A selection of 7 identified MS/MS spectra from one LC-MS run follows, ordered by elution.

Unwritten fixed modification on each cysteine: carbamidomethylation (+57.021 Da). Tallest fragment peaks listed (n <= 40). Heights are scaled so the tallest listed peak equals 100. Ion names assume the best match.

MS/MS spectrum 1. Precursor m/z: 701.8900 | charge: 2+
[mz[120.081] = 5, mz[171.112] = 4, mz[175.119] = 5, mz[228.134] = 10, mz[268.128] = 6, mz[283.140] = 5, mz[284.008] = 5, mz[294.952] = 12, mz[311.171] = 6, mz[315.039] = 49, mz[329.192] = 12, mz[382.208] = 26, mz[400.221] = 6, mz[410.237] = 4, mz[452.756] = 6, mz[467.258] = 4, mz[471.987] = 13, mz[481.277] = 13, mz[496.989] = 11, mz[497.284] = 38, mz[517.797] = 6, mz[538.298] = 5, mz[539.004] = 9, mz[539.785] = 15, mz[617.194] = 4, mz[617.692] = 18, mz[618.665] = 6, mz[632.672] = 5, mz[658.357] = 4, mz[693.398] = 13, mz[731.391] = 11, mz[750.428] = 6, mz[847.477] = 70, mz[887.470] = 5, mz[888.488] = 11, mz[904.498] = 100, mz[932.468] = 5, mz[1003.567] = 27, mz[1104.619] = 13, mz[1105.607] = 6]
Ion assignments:
175.119,y1
329.192,y3
497.284,y5
693.398,y7
750.428,y8
847.477,y9
904.498,y10
452.756,y10(2+)
1104.619,y12
171.112,b2
228.134,b3
400.221,b5
1003.567,b12
887.470,y10-17
382.208,b5-18
481.277,b6-18
538.298,b7-18
888.488,b11-18
311.171,internal-VGPG
Best candidate: VAGATVGPGPVPAPGR
ID confidence: 90%

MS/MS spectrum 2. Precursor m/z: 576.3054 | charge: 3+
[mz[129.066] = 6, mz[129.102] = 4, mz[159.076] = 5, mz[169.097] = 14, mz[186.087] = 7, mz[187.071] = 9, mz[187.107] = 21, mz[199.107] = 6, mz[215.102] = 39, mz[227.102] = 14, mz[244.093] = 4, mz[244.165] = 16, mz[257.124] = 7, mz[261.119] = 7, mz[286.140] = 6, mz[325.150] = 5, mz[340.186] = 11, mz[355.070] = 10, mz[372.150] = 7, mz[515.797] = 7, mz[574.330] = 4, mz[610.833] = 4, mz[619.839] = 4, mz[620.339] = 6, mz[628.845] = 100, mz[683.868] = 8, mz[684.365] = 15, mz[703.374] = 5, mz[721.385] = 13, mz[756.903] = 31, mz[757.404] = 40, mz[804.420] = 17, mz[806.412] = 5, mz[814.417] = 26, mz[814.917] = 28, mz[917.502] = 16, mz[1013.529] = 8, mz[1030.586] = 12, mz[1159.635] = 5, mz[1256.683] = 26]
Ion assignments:
244.165,y2
574.330,y5
703.374,y6
804.420,y7
917.502,y8
1030.586,y9
515.797,y9(2+)
1159.635,y10
1256.683,y11
628.845,y11(2+)
721.385,y13(2+)
756.903,y14(2+)
814.417,y15(2+)
215.102,b2
286.140,b3
129.102,y1-18
619.839,y11-18(2+)
683.868,y12-18(2+)
684.365,y12-17(2+)
325.150,b4-18
187.107,a2
129.066,internal-AG
159.076,internal-DA-28
186.087,internal-GQ
187.071,internal-DA
199.107,internal-PE-28
227.102,internal-PE
244.093,internal-DAG
257.124,internal-AGQ
340.186,internal-PEL
372.150,internal-DAGQ
620.339,y11-18(2+) 13C
757.404,y14(2+) 13C
814.917,y15(2+) 13C
Best candidate: VDAGQPELLTERSSPK
ID confidence: 99%

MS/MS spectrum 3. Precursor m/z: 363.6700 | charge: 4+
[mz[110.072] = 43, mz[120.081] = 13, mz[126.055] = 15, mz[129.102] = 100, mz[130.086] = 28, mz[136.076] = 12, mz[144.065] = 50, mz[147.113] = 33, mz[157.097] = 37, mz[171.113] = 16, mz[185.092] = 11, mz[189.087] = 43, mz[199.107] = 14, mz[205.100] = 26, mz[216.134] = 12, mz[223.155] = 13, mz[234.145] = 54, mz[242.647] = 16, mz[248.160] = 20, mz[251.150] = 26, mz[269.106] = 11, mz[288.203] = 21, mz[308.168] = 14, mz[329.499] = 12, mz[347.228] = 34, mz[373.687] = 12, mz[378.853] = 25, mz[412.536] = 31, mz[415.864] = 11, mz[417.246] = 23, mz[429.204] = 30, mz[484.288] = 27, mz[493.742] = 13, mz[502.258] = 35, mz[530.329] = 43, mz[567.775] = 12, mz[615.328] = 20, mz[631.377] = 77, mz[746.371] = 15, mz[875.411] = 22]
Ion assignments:
147.113,y1
234.145,y2
347.228,y3
484.288,y4
242.647,y4(2+)
615.328,y5
308.168,y5(2+)
746.371,y6
373.687,y6(2+)
875.411,y7
502.258,y8(2+)
567.775,y9(2+)
378.853,y9(3+)
412.536,y10(3+)
129.102,y1-18
130.086,y1-17
216.134,y2-18
429.204,y7-18(2+)
493.742,y8-17(2+)
189.087,a2
223.155,internal-HI-28
251.150,internal-HI
269.106,internal-MH
110.072,imm H
Best candidate: DTTMKEMMHISK
ID confidence: 90%

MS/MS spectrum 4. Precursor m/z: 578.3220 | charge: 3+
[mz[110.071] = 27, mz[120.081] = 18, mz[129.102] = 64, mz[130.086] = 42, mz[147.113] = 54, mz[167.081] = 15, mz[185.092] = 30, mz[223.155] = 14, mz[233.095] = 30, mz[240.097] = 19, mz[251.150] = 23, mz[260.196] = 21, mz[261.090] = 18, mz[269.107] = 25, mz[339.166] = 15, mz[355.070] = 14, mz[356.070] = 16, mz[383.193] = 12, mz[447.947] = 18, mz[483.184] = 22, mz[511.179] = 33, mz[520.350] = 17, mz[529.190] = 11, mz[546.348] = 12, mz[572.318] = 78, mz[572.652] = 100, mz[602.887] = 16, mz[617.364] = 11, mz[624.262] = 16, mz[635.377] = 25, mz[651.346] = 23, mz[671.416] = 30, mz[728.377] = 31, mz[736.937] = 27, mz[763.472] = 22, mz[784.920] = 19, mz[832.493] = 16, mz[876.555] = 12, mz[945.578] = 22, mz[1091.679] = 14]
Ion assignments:
147.113,y1
260.196,y2
520.350,y4
635.377,y5
763.472,y6
876.555,y7
1091.679,y9
546.348,y9(2+)
602.887,y10(2+)
671.416,y11(2+)
447.947,y11(3+)
736.937,y12(2+)
261.090,b2
529.190,b4
129.102,y1-18
130.086,y1-17
617.364,y5-18
511.179,b4-18
624.262,b5-18
728.377,b12-18(2+)
784.920,b13-18(2+)
233.095,a2
572.318,precursor-18(3+)
223.155,internal-HI-28
251.150,internal-HI
269.107,internal-MH
110.071,imm H
120.081,imm F
572.652,precursor-18(3+) 13C
Best candidate: EMMHISKLKDFLIK
ID confidence: 99%

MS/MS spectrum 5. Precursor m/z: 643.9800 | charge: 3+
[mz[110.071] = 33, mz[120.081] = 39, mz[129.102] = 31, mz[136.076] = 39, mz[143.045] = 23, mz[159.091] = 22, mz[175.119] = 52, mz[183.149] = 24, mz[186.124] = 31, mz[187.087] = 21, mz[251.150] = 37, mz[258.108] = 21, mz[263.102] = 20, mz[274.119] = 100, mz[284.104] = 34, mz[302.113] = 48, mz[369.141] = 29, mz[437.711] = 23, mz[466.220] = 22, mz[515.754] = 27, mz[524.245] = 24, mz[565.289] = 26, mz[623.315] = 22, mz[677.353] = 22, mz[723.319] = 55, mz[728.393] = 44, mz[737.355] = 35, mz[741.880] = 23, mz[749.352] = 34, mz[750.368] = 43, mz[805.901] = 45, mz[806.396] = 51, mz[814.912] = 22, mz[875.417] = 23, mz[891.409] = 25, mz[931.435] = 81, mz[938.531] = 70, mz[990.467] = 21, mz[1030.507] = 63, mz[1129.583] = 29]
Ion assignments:
175.119,y1
524.245,y4
623.315,y5
737.355,y6
437.711,y7(2+)
931.435,y8
466.220,y8(2+)
1030.507,y9
515.754,y9(2+)
1129.583,y10
565.289,y10(2+)
302.113,b2
677.353,y12-17(2+)
741.880,y13-17(2+)
805.901,y14-17(2+)
284.104,b2-18
274.119,a2
258.108,internal-QE
263.102,internal-FD
110.071,imm H
120.081,imm F
159.091,imm W
806.396,y14-17(2+) 13C
Best candidate: DWQEQLVVGHNVSFDR as its M+1 isotope
ID confidence: 85%

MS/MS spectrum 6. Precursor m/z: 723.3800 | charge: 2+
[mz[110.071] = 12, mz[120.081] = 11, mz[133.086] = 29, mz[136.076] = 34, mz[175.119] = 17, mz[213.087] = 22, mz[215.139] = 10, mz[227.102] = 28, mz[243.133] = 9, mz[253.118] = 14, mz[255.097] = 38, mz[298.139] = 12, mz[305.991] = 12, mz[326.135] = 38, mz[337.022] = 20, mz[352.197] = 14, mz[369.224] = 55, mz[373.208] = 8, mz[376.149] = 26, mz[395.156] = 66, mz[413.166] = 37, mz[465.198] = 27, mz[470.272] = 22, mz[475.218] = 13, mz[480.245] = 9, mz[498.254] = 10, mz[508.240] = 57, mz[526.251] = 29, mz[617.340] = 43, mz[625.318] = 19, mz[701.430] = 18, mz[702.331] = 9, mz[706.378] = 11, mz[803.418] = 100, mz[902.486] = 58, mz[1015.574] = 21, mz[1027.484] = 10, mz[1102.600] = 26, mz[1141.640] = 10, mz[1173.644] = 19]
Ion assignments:
175.119,y1
369.224,y3
470.272,y4
617.340,y5
803.418,y6
902.486,y7
1015.574,y8
1102.600,y9
1173.644,y10
352.197,y3-17
255.097,b2-18
326.135,b3-18
413.166,b4-18
526.251,b5-18
625.318,b6-18
120.081,imm F
Best candidate: [Acetyl]-TEASLVWFTPPR
ID confidence: 90%

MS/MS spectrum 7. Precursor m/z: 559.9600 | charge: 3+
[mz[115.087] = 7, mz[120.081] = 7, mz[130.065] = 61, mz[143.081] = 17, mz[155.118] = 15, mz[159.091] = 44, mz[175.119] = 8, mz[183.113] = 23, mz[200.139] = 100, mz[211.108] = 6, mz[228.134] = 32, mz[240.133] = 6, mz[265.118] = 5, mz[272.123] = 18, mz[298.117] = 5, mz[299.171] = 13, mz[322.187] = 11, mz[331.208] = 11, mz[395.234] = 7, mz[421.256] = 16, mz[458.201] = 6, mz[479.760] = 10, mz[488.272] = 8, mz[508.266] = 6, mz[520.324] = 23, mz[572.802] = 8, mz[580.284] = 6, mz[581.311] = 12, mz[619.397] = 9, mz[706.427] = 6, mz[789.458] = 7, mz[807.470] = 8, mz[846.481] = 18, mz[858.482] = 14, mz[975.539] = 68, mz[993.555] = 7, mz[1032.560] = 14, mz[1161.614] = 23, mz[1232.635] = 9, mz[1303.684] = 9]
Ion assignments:
175.119,y1
322.187,y2
421.256,y3
520.324,y4
619.397,y5
706.427,y6
807.470,y7
993.555,y8
228.134,b2
299.171,b3
789.458,y7-18
395.234,y7-18(2+)
975.539,y8-18
488.272,y8-18(2+)
1161.614,y9-18
581.311,y9-18(2+)
211.108,b2-17
200.139,a2
115.087,internal-AA-28
143.081,internal-AA
272.123,internal-AAE
458.201,internal-AAEW
120.081,imm F
159.091,imm W
Best candidate: NLAAEWWTSVVVFR
ID confidence: 90%

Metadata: The sample under study is from Homo sapiens. The proteins were cleaved with trypsin. For these spectra the fragmentation method was HCD.